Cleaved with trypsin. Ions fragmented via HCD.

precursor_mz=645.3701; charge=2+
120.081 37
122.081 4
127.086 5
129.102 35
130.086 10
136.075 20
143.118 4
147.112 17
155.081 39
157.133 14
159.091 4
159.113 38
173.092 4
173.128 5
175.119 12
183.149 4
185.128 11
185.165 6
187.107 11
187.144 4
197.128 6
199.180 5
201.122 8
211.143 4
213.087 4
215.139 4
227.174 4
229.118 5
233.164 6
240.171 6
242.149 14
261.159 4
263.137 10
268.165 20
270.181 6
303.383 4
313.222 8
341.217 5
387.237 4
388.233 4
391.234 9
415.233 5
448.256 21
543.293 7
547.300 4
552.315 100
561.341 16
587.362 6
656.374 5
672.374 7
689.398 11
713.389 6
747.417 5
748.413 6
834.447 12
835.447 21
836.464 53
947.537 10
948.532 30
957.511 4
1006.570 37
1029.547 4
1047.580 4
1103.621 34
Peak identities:
- 147.112: y1 +K
- 391.234: y3 +PF
- 448.256: y4 +G
- 561.341: y5 +L
- 689.398: y6 +Q
- 836.464: y7 +F
- 1006.570: y9 +GI
- 1103.621: y10 +P
- 552.315: y10 2+
- 187.107: b2 +SV
- 129.102: y1-H2O
- 130.086: y1-NH3
- 672.374: y6-NH3
- 159.113: a2
- 127.086: internal PG-CO
- 155.081: internal PG
- 197.128: internal VP
- 233.164: internal IF-CO
- 242.149: internal QL
- 261.159: internal IF
- 268.165: internal PGI
- 415.233: internal PGIF
- 543.293: internal PGIFQ
- 656.374: internal PGIFQL
- 120.081: imm F
Rank 1: SVPGIFQLGPFK
Chance of being right: 0.90
Close rivals: -
Precursor mass error: +6.0 ppm | Intensity explained: 66% | Backbone bonds with an ion: 8 of 11 | Measured neutral mass: 1288.726 Da